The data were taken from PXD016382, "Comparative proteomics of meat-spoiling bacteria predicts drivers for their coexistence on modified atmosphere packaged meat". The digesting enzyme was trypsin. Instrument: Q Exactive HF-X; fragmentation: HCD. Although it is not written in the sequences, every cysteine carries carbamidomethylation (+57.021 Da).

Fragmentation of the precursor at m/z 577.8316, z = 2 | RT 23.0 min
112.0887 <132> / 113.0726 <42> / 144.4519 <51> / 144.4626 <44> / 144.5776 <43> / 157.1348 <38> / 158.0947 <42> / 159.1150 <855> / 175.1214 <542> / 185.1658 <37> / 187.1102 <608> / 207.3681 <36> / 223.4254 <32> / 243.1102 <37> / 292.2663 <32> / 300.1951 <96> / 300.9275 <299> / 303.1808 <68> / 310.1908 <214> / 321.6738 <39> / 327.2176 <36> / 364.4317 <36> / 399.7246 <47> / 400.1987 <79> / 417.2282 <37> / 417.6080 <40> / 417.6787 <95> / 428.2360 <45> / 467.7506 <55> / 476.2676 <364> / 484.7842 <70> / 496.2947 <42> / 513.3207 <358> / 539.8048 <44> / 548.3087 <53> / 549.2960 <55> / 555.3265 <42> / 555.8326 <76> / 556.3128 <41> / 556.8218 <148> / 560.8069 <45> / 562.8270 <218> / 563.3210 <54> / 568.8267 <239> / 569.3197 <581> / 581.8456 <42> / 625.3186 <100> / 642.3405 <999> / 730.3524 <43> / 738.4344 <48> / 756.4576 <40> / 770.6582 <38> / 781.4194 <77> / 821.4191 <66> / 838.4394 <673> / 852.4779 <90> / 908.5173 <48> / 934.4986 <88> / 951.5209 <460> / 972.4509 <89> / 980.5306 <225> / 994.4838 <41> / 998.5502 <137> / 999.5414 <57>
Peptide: SVIGRPQNQR
Conf.: 0.99
PTMs: none | Formula: C47H83N19O15 | Error: +14.7 ppm | Share of listed intensity explained: 72% | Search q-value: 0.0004 | From protein: Large ribosomal subunit protein uL30 (rpmD, A0AAW9JSG0) | Location: 11-20 | Species: Carnobacterium maltaromaticum | Measured neutral mass: 1153.649 Da | Order not shown by the fragments: S1-V2, P6-Q7
Fragment annotation: immonium R-NH3 112.09 | y1-NH3 158.09 | a2 159.12 | y1 175.12 | b2 187.11 | internal QN 243.11 | b3 300.20 | y2 303.18 | y5++ 321.67 | internal IGR 327.22 | y6++ 399.72 | y3-NH3 400.20 | y3 417.23 | y7++ 428.24 | y8-NH3++ 476.27 | b5-NH3 496.29 | b5 513.32 | precursor-H2O++ 568.83 | precursor-NH3++ 569.32 | y5-NH3 625.32 | y5 642.34 | b7 738.43 | y6-NH3 781.42 | y7-NH3 838.44 | b8 852.48 | y8-NH3 951.52 | b9 980.53